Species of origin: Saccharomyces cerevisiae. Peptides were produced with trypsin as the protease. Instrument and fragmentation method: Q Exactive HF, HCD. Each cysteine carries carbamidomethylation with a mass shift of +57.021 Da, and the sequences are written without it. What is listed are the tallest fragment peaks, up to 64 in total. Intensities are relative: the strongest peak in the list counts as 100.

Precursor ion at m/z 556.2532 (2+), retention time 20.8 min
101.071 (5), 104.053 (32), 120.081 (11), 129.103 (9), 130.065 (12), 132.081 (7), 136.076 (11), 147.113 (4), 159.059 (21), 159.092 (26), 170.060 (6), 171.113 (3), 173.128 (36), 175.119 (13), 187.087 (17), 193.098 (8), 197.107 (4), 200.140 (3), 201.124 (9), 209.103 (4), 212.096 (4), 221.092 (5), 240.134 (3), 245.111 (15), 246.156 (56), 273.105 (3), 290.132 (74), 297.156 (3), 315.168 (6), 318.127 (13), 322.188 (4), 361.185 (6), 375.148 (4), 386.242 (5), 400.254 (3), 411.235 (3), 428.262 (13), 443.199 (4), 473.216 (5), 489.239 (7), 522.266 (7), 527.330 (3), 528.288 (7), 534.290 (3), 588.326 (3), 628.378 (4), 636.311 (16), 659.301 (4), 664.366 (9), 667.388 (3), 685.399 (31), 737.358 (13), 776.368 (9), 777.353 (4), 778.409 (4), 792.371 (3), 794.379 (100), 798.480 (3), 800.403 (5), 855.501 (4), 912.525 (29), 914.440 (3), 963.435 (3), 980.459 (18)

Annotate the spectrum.
y1 175.119 | y2 246.156 | y3 361.185 | y4 489.239 | y5 636.311 | y6 737.358 | y7 794.379 | y8 980.459 | b2 318.127 | b3 375.148 | y7-H2O 776.368 | y7-NH3 777.353 | y8-NH3 963.435 | a2 290.132 | imm Q 101.071 | imm M 104.053 | imm F 120.081 | imm W 159.092

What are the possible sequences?
MWGTFQDAR (0.99)

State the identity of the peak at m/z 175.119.
What appears at m/z 175.119 is y1, namely the last residue (R), charge 1+.